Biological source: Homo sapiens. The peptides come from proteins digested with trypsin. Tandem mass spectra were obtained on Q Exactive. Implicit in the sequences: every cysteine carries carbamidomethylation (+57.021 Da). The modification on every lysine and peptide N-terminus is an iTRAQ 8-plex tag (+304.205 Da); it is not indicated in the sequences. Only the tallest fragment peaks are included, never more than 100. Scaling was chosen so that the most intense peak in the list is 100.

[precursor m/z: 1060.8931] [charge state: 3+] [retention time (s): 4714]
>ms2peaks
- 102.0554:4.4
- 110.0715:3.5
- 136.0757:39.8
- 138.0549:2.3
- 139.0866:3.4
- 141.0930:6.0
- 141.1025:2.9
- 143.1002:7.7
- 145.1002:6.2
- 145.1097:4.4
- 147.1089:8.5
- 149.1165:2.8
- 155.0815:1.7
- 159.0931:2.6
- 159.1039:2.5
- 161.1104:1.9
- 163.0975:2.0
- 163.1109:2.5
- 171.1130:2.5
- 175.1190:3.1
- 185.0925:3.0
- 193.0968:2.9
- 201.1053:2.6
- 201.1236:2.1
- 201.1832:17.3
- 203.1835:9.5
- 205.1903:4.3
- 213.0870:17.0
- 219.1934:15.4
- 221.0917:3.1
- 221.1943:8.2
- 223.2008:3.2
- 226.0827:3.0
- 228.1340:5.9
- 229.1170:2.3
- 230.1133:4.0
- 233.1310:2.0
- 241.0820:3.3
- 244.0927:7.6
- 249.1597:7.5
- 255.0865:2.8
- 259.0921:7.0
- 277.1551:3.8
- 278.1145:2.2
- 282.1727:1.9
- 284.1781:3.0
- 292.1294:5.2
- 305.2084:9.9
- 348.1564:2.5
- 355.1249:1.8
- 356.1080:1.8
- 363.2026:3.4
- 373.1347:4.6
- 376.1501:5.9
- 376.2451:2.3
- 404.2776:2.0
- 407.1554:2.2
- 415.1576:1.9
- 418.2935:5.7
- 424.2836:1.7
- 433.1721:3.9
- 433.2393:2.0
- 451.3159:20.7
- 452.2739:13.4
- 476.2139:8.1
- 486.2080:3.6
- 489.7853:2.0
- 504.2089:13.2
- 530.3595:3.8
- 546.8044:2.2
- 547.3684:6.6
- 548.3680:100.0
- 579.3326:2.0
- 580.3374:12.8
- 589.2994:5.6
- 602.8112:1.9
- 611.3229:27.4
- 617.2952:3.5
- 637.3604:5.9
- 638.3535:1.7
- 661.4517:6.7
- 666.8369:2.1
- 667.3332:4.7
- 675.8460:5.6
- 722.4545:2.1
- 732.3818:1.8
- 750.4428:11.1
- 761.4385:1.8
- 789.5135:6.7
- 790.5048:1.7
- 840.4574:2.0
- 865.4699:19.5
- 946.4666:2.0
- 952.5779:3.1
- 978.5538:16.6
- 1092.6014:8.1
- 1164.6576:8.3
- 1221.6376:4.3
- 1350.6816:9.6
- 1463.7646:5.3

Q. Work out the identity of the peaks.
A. 451.3159 y1 +K | 548.3680 y2 +P | 661.4517 y3 +I | 789.5135 y5 +GA | 952.5779 y6 +Y | 1164.6576 y8 +PD | 452.2739 b1 +F | 580.3374 b2 +Q | 637.3604 b3 +G | 750.4428 b4 +L | 865.4699 b5 +D | 978.5538 b6 +L | 1092.6014 b7 +N | 1221.6376 b8 +E | 1350.6816 b9 +E | 1463.7646 b10 +L | 530.3595 y2-H2O | 424.2836 a1 | 171.1130 int GL | 185.0925 int PD-CO | 193.0968 int GY-CO | 201.1236 int LD-CO | 213.0870 int PD | 221.0917 int GY | 226.0827 int NE-H2O | 228.1340 int LN | 229.1170 int LD | 241.0820 int EE-H2O | 244.0927 int NE | 249.1597 int LY-CO | 259.0921 int EE | 277.1551 int LY | 278.1145 int GGY | 292.1294 int YGA | 355.1249 int NEE-H2O | 373.1347 int NEE | 376.1501 int YPD | 407.1554 int DYGA | 433.1721 int GYPD | 504.2089 int PDYGA | 617.2952 int PDYGAI | 102.0554 immonium E | 136.0757 immonium Y

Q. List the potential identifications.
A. FQGLDLNEELYLGGYPDYGAIPK (99%)

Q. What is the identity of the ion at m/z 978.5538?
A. At m/z 978.5538 the ion is b6, which denotes the first 6 residues (FQGLDL), charge 1+.

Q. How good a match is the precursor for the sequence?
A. Taking 1060.8953 as the calculated m/z, the error equals -2.1 ppm.

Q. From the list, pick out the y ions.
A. y1, y2, y3, y5, y6 and y8.

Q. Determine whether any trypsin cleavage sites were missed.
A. Zero missed sites.